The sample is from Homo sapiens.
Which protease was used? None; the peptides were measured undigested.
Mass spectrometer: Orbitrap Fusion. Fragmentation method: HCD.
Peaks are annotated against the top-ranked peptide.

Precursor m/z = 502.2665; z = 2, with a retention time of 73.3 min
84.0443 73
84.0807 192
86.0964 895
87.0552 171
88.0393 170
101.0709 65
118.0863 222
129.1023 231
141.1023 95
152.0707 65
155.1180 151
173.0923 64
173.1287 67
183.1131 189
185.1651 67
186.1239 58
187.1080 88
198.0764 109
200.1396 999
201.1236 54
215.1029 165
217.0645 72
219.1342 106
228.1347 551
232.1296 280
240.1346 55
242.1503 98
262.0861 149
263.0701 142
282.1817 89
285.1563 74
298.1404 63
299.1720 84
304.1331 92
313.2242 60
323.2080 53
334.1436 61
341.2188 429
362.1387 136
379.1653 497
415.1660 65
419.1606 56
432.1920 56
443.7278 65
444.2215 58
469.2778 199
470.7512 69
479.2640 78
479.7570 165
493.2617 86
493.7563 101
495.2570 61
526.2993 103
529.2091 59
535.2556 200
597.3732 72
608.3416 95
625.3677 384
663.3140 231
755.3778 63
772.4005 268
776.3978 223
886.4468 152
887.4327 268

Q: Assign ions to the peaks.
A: y1 = 118.0863 | y2 = 232.1296 | y3 = 379.1653 | y5 = 535.2556 | y6 = 663.3140 | y7 = 776.3978 | b2 = 228.1347 | b3 = 341.2188 | b4 = 469.2778 | b5 = 526.2993 | b6 = 625.3677 | b7 = 772.4005 | b8 = 886.4468 | y2-NH3 = 215.1029 | y3-NH3 = 362.1387 | b3-H2O = 323.2080 | b6-NH3 = 608.3416 | b7-NH3 = 755.3778 | a1 = 87.0552 | a2 = 200.1396 | a3 = 313.2242 | a6 = 597.3732 | prec-H2O++ = 493.2617 | prec-NH3++ = 493.7563 | internal LQ = 242.1503 | internal M[Oxidation]N = 262.0861 | internal QGV = 285.1563 | internal LQG = 299.1720 | internal GVM[Oxidation] = 304.1331 | internal QGVM[Oxidation] = 432.1920 | immonium Q-NH3 = 84.0443 | immonium L/I = 86.0964 | immonium Q = 101.0709

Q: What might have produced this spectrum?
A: {"NLLQGVM[Oxidation]NV": "99%"}

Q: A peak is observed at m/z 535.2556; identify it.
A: The identity of the m/z 535.2556 peak is y5: the last 5 residues (GVMNV), charge 1+.

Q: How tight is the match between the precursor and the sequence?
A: Calculated m/z 502.2657 implies an error of +1.6 ppm.

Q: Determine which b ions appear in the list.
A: b2, b3, b4, b5, b6, b7 and b8.

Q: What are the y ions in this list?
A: y1, y2, y3, y5, y6 and y7.